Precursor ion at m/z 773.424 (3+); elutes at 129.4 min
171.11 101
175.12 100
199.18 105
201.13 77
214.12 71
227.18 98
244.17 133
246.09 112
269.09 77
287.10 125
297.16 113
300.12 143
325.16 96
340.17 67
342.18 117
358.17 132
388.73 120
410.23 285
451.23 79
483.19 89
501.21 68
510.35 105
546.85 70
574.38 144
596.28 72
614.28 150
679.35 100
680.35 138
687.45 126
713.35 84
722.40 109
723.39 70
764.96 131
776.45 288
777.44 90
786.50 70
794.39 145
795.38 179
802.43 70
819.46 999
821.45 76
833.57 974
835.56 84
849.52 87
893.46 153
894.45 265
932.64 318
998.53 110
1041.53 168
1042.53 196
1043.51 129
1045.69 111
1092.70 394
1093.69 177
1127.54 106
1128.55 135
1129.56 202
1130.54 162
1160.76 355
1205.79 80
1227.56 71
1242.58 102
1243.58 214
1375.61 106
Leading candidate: IIGLDQVAGMSETALPGAFK(+43.01)TR
ID confidence: uncertain, 40%
Next best: anything else - uncertain, 60%
Observed mass: 2317.250 Da
Peak identities: 819.46: y(7), 410.23: y(7)++, 998.53: b(10), 722.40: y(6), 199.18: a(2), 175.12: y(1), 227.18: b(2), 802.43: y(7)-NH3

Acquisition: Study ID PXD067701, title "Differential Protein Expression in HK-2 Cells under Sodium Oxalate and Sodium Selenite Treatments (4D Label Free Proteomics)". Organism of origin: Homo sapiens. Recorded for this sample: strain: HK-2; material: cells; treatment: sodium oxalate. Digestion enzyme: trypsin. Instrument: Q Exactive, HCD.